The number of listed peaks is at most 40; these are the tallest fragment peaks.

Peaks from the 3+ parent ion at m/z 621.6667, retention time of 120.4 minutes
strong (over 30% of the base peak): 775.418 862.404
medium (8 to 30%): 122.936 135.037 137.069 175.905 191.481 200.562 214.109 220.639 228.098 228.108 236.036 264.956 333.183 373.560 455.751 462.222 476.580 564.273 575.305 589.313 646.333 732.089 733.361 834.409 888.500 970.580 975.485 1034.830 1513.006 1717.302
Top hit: (+229.16)-LMDGSEILSLLESAR
Match confidence: 0.99
Elemental formula: C77[13C]4H140N19[15N]O27S; Error: -12.8 ppm; Explained intensity: 55%; Cleavages seen: 9 of 14; From protein: Band 4.1-like protein 3 (Epb41l3, Q9WV92); Position in protein: 631-645; Species: Mus musculus; Precursor neutral mass: 1861.978 Da
Peak annotations:
b6	862.404
y7	775.418
y8	888.500
b7	975.485
a6	834.409
y5	575.305
y4	462.222
b5	733.361
b3	589.313
b4	646.333
y3	333.183

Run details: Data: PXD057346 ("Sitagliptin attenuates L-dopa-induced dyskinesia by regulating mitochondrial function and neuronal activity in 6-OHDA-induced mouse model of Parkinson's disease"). Source species: Mus musculus. For digestion, trypsin was used. The instrument was Orbitrap Exploris 240, and the fragmentation method was HCD.